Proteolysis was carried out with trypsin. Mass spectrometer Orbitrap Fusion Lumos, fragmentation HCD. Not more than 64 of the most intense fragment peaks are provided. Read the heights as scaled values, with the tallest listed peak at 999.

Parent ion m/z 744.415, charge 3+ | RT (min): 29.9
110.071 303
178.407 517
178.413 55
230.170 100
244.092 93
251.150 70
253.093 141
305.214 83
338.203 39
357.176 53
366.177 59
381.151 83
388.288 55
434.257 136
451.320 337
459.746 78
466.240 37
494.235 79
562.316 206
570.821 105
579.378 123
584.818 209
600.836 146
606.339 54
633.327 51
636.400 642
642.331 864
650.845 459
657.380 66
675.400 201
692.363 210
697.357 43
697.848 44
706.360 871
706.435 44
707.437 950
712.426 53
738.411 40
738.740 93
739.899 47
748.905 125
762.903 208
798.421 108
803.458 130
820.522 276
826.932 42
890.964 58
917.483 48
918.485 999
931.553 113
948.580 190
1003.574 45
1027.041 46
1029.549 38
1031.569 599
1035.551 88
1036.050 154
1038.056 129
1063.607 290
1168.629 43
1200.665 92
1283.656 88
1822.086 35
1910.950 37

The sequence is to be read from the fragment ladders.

The 3+ precursor ion, m/z 744.415, has neutral mass 2230.223 Da.

y series from the C-terminal end, starting value H2O + H+ (19.018):
y1 451.320: +432.302 = K(+304.21)
y2 579.378: +128.058 = Q
y3 636.400: +57.022 = G
y4 707.437: +71.037 = A
y5 820.522: +113.085 = L/I
y6 948.580: +128.058 = Q
y7 1063.607: +115.027 = D
y8 1200.665: +137.058 = H
Taking the last y ion from MH+ leaves 1030.57 = a gap, left open

b series, reading in from the N-terminus, initial value a proton (1.007):
b1 434.257: +433.250 = E with the terminal +304.21
b2 562.316: +128.059 = Q
b3 675.400: +113.084 = L/I
b4 803.458: +128.058 = Q
b5 918.485: +115.027 = D
b6 1031.569: +113.084 = L/I
b7 1168.629: +137.060 = H
b8 1283.656: +115.027 = D

For the matched peptide, (tmtpro)-EQLQDLHDQIAGQK(tmtpro), the calculated mass is 2230.220 Da. Telling L from I takes more than these masses.

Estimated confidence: almost certain, 99%
Ions assigned: y1 = 451.320, y2 = 579.378, y3 = 636.400, y4 = 707.437, y5 = 820.522, y6 = 948.580, y7 = 1063.607, y8 = 1200.665, y8^2 = 600.836, y9^2 = 657.380, b1 = 434.257, b2 = 562.316, b3 = 675.400, b4 = 803.458, b5 = 918.485, b6 = 1031.569, b7 = 1168.629, b7^2 = 584.818, b8 = 1283.656, b8^2 = 642.331, b9^2 = 706.360, b10^2 = 762.903, b11^2 = 798.421, b12^2 = 826.932, b13^2 = 890.964, y6-NH3 = 931.553, b8-H2O^2 = 633.327, b9-H2O^2 = 697.357, b9-NH3^2 = 697.848, a6 = 1003.574, p-H2O^3 = 738.411, p-NH3^3 = 738.740, internal-QD = 244.092, internal-LH = 251.150, internal-HD = 253.093, internal-LQD = 357.176, internal-DLH = 366.177, internal-HDQ = 381.151, internal-QDLH = 494.235, imm. H = 110.071, intact tag = 305.214